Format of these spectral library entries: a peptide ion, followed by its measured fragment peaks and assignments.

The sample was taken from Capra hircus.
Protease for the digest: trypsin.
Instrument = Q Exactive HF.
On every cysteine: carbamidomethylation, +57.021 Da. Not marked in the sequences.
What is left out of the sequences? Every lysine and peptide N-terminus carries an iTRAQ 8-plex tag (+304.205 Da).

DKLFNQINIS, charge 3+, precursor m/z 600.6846
[101.071,0.26] imm. Q
[102.055,0.09]
[106.050,0.04] y1
[110.071,0.10]
[129.066,0.05]
[129.103,0.04]
[130.086,0.04]
[132.077,0.10]
[136.075,0.21]
[139.087,0.09]
[140.032,0.12]
[141.092,0.21]
[141.104,0.05]
[143.108,0.06]
[145.101,0.15]
[147.109,0.28]
[149.117,0.07]
[153.108,0.11]
[159.104,0.20]
[160.088,0.11]
[163.111,0.08]
[166.087,0.05]
[171.074,0.04]
[177.115,0.11]
[183.113,0.08]
[185.084,0.08]
[185.119,0.05]
[186.104,0.06]
[197.129,0.10]
[200.139,0.31]
[201.146,0.04]
[201.182,0.35]
[203.183,0.26]
[205.190,0.15]
[209.058,0.05]
[219.135,0.11] y2
[219.192,0.24]
[221.194,0.24]
[223.202,0.09]
[226.083,0.09]
[227.428,0.07]
[228.134,0.16]
[243.109,0.07]
[255.086,0.82]
[262.119,0.08]
[283.141,0.07]
[304.221,0.04]
[305.209,0.23] whole tag
[328.143,0.05]
[388.286,0.04]
[390.175,0.06] int. FNQ
[412.774,0.11]
[418.290,0.04]
[420.236,0.45] b1
[424.281,0.10]
[426.267,0.11]
[426.769,0.92] b2^2
[437.264,0.05]
[440.280,0.05]
[451.312,0.14]
[452.270,0.45]
[468.272,0.13]
[469.319,0.32]
[474.303,0.04] b3-H2O^2
[482.815,0.10]
[483.311,1.00] b3^2
[495.321,0.04]
[523.312,0.28]
[542.847,0.24]
[548.336,0.06] b4-NH3^2
[556.846,0.39] b4^2
[564.406,0.04]
[565.362,0.09]
[581.358,0.07]
[613.368,0.05]
[613.869,0.64] b5^2
[622.380,0.29]
[655.899,0.04]
[658.383,0.09]
[661.419,0.05]
[663.897,0.17]
[669.388,0.08] b6-NH3^2
[677.398,0.06]
[677.896,0.52] b6^2
[686.380,0.10]
[694.407,0.06]
[710.403,0.05]
[711.405,0.07]
[780.483,0.05]
[800.422,0.07]
[808.490,0.04]
[817.446,0.04]
[838.460,0.04]
[839.461,0.05]
[840.500,0.10]
[894.516,0.04]
[922.531,0.05]
[939.555,0.04]
[946.529,0.09]
[1050.582,0.09]
Posterior probability: 0.99

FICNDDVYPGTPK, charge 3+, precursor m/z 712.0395
[101.071,0.02]
[110.072,0.08]
[127.087,0.05] int. PG-CO
[129.102,0.02]
[133.043,0.09] imm. C(cam)
[136.076,1.00] imm. Y
[139.087,0.08]
[141.091,0.08]
[141.104,0.04]
[143.109,0.04]
[145.101,0.12]
[147.109,0.15]
[149.117,0.07]
[153.103,0.04]
[155.082,0.34] int. PG
[157.097,0.04]
[159.077,0.03] int. GT
[159.104,0.04]
[163.111,0.04]
[165.118,0.03]
[171.206,0.01]
[175.119,0.03]
[181.097,0.03]
[187.108,0.02]
[197.093,0.02]
[201.106,0.03]
[201.182,0.22]
[203.184,0.13]
[205.191,0.08]
[210.124,0.07]
[212.104,0.04]
[213.112,0.02]
[215.121,0.02]
[219.193,0.15]
[221.194,0.10]
[223.201,0.06]
[228.135,0.06]
[230.078,0.02] int. ND
[233.130,0.04]
[238.119,0.03] int. PGT-H2O
[256.129,0.17] int. PGT
[258.055,0.02]
[261.124,0.02] int. YP
[274.122,0.03] int. IC
[274.687,0.24] y2^2
[275.082,0.02]
[280.166,0.02]
[282.174,0.02]
[284.179,0.04]
[304.224,0.03]
[305.208,0.14] whole tag
[316.206,0.08] y3-H2O^2
[318.147,0.01]
[323.221,0.02]
[325.210,0.02] y3^2
[344.717,0.05] y4-H2O^2
[345.105,0.03] int. NDD
[373.081,0.02]
[388.281,0.02]
[390.109,0.04] int. CND
[393.246,0.04] y5-H2O^2
[402.249,0.04] y5^2
[404.276,0.02]
[424.282,0.10] a1
[451.316,0.26] y1
[452.275,0.56] b1
[461.298,0.02]
[470.240,0.02]
[488.106,0.05]
[500.302,0.02]
[505.134,0.08] int. CNDD
[530.359,0.02] y2-H2O
[537.366,0.07] a2
[547.367,0.02]
[548.367,0.66] y2
[563.280,0.03]
[564.344,0.02]
[564.834,0.02]
[565.365,0.27] b2
[567.296,0.05]
[618.223,0.02]
[631.402,0.02] y3-H2O
[634.383,0.03]
[649.412,0.03] y3
[688.421,0.04] y4-H2O
[697.398,0.03] a3
[706.440,0.08] y4
[725.391,0.06] b3
[785.479,0.04] y5-H2O
[803.488,0.21] y5
[839.439,0.05] b4
[954.463,0.07] b5
[966.551,0.02] y6
[1052.473,0.04] b6-NH3
[1053.462,0.02]
[1068.495,0.01]
[1069.489,0.63] b6
[1140.569,0.03]
[1141.555,0.02]
[1168.561,0.09] b7
Posterior probability: 0.99

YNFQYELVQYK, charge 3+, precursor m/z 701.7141
[101.071,0.25] imm. Q
[102.055,0.19] imm. E
[110.071,1.00]
[110.081,0.08]
[136.076,0.84] imm. Y
[139.087,0.17]
[141.091,0.31]
[141.105,0.11]
[143.109,0.19]
[145.100,0.26]
[147.109,0.50]
[149.117,0.14]
[157.098,0.10]
[159.104,0.17]
[163.112,0.07]
[165.117,0.09]
[166.647,0.06]
[171.135,0.09]
[190.151,0.07]
[200.140,0.10]
[201.183,0.52]
[202.182,0.08]
[203.183,0.49]
[205.191,0.22]
[215.141,0.08]
[219.195,0.31]
[221.194,0.25]
[223.202,0.13]
[227.417,0.18]
[233.133,0.06]
[239.118,0.06]
[247.109,0.12]
[262.119,0.08]
[293.114,0.11]
[294.692,0.11]
[299.193,0.06]
[300.116,0.07]
[305.209,0.43] whole tag
[307.696,0.09] y2^2
[312.691,0.30]
[313.192,0.46]
[320.125,0.14]
[340.213,0.13]
[340.716,0.18]
[341.206,0.29]
[342.203,0.15] int. ELV
[349.718,0.15]
[354.210,0.38]
[354.712,0.64]
[355.720,0.09]
[362.719,0.17]
[363.216,0.45] y3-NH3^2
[363.715,0.54]
[374.230,0.16]
[397.258,0.16]
[397.753,0.22]
[398.743,0.07]
[406.262,0.08]
[411.254,0.14]
[420.262,0.09]
[440.278,0.16] a1
[442.271,0.08]
[451.315,0.70] y1
[452.277,0.20]
[464.745,0.07]
[468.272,0.31] b1
[487.314,0.34]
[489.314,0.08]
[509.298,0.24]
[520.742,0.06]
[571.314,0.15]
[580.318,0.24]
[582.315,0.72] b2
[588.378,0.09]
[614.376,0.29] y2
[625.376,0.14]
[628.369,0.18]
[656.368,0.40]
[682.395,0.08]
[708.419,0.06]
[725.411,0.19] y3-NH3
[729.384,0.22] b3
[742.445,0.10] y3
[746.419,0.06]
[803.438,0.12]
[829.449,0.09] a4
[856.430,0.06]
[857.442,0.45] b4
[917.485,0.33]
[1020.503,0.10] b5
[1121.544,0.07] a6
[1149.551,0.33] b6
[1262.639,0.08] b7
[2088.947,0.07]
Posterior probability: 0.99